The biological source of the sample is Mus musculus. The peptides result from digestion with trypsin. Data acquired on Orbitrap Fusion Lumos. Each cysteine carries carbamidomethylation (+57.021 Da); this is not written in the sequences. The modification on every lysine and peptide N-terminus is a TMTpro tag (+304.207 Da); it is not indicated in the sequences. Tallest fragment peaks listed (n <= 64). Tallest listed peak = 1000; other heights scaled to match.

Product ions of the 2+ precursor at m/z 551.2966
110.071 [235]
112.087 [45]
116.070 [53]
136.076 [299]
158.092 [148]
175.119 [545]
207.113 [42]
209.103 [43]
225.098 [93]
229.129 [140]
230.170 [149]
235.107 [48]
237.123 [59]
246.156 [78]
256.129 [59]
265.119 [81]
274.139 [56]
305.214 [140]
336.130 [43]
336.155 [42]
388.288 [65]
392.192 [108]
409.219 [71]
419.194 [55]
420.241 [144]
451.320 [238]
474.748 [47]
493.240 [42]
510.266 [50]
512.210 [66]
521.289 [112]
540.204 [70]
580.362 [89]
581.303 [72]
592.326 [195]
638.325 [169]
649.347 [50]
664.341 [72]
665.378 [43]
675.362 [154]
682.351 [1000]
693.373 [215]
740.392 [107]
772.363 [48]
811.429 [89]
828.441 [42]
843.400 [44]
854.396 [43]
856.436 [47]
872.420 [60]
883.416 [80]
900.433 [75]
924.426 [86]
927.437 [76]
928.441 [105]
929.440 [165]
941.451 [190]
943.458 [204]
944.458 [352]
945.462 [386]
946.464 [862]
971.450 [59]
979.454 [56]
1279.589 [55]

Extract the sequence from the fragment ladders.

The precursor appears at m/z 551.2966 with charge 2+; its neutral mass is 1100.579 Da.

y series, C-terminal residue first, counted from water plus a proton (19.018):
y1 175.119: +156.101 = R
y2 246.156: +71.037 = A
y3 409.219: +163.063 = Y
y4 510.266: +101.047 = T
y5 581.303: +71.037 = A
y6 682.351: +101.048 = T
Subtracting the last y ion from MH+: 419.23 = D with the terminal +304.21

Series: b; read from: N-terminus; start: a proton (1.007):
b1 420.241: +419.234 = D with the terminal +304.21
b2 521.289: +101.048 = T
b3 592.326: +71.037 = A
b4 693.373: +101.047 = T
b5 856.436: +163.063 = Y
Between the last b ion and the whole peptide (MH+ - H2O): 227.14 = a gap consistent with A + R, or L/I + N, or Q + V

The matched sequence, DTATYAR, has a theoretical mass of 1100.579 Da.

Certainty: 99%
Annotation: 112.09 Imm-R-NH3 | 136.08 Imm-Y | 158.09 y1-NH3 | 175.12 y1 | 229.13 y2-NH3 | 246.16 y2 | 256.13 int(TAT-H2O) | 274.14 int(TAT) | 305.21 intact tag | 336.16 int(ATY) | 392.19 y3-NH3 | 409.22 y3 | 420.24 b1 | 493.24 y4-NH3 | 510.27 y4 | 521.29 b2 | 581.30 y5 | 592.33 b3 | 664.34 y6-H2O | 665.38 a4 | 675.36 b4-H2O | 682.35 y6 | 693.37 b4 | 828.44 a5 | 856.44 b5